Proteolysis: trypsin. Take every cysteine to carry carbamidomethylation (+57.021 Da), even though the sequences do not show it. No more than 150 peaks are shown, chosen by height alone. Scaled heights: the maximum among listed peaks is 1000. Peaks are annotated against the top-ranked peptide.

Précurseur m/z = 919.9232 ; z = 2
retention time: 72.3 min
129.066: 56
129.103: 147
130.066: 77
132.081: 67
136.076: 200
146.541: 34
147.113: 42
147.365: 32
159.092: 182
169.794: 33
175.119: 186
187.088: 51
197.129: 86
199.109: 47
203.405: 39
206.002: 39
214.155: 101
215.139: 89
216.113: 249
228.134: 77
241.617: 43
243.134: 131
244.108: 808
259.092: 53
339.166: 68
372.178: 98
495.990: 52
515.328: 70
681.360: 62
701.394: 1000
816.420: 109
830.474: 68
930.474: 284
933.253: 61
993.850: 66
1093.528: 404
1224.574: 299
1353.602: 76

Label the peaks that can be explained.
y1 +R = 175.119, y4 +QLV = 515.328, y6 +GE = 701.394, y7 +D = 816.420, y9 +YN = 1093.528, y10 +M = 1224.574, y11 +E = 1353.602, b2 +GW = 244.108, a2 = 216.113, int(LE-CO) = 215.139, int(LE) = 243.134, int(EE) = 259.092, int(LEE) = 372.178, imm(Y) = 136.076, imm(W) = 159.092

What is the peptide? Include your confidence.
* GWLEEMYNDGEQLVR - high, 99%

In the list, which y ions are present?
y1, y4, y6, y7, y9, y10 and y11.

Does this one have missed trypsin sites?
No site was missed.

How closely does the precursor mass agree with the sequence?
The expected m/z is 919.9225, making the error +0.7 ppm.

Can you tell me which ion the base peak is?
The signal at m/z 701.394 is annotated y6: the last 6 residues (GEQLVR), charge 1+.